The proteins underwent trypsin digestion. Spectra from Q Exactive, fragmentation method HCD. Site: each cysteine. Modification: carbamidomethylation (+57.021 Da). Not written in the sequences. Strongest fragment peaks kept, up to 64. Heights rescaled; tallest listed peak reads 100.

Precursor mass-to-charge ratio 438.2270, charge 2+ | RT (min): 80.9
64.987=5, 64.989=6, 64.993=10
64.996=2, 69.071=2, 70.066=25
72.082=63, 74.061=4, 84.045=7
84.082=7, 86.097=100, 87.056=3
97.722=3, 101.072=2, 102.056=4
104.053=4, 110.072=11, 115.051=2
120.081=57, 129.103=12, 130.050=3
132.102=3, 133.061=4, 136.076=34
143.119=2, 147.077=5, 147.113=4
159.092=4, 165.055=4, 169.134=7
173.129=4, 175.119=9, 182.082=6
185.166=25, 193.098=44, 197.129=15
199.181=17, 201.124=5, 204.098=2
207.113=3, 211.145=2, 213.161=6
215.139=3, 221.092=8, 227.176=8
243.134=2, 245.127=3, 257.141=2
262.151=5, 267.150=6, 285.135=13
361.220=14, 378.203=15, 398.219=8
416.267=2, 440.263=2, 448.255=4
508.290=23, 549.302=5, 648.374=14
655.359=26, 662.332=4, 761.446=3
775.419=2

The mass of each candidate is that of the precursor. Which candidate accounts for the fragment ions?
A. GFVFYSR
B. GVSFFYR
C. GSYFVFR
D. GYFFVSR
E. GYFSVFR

D

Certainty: 95%
Peak identities: 72.082 [imm(V)], 120.081 [imm(F)], 136.076 [imm(Y)], 175.119 [y1], 193.098 [a2], 221.092 [b2], 245.127 [y2-NH3], 262.151 [y2], 361.220 [y3], 508.290 [y4], 655.359 [y5]